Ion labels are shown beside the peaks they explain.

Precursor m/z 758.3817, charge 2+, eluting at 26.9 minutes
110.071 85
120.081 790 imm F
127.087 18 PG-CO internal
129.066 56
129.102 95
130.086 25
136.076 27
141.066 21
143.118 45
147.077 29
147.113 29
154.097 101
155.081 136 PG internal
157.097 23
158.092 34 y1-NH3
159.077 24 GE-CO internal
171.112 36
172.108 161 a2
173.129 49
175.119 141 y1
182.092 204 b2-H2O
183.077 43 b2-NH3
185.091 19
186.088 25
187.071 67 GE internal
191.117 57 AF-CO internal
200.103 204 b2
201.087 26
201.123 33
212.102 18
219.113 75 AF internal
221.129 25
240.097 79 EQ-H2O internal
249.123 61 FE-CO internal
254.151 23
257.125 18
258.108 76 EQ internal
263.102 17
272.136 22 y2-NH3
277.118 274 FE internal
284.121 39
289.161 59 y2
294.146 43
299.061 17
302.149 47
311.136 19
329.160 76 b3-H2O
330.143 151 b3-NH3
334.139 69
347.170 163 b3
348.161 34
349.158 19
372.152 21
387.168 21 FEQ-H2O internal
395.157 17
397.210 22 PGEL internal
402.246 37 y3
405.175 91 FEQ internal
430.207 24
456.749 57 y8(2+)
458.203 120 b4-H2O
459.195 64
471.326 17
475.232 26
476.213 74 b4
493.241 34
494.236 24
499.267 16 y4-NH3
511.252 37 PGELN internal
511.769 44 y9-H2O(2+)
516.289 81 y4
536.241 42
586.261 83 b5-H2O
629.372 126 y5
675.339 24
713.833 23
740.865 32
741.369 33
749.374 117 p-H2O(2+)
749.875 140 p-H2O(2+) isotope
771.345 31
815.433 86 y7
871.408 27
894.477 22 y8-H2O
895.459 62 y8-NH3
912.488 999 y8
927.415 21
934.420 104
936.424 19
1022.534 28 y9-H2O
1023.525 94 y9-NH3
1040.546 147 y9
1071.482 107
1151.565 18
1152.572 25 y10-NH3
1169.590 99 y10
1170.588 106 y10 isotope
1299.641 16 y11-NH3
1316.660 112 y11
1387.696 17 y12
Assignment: QAFEQPGELNINR (99%)
Molecular formula: C65H102N20O22
Precursor error: +0.7 ppm
Explained intensity: 76%
Cleavages seen: 11 of 12
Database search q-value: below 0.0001
Order not shown by the fragments: G7-E8

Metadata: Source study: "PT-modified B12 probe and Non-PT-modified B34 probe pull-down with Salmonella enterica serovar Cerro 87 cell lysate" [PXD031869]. The sample comes from Salmonella enterica subsp. enterica serovar Cerro. Conditions of this sample: strain: Cerro 87; material: cell lysate pull-down; medium: LB; treatment: PT-modified DNA probe B12 pull-down. Proteins were subjected to digestion with trypsin. Measured on Q Exactive.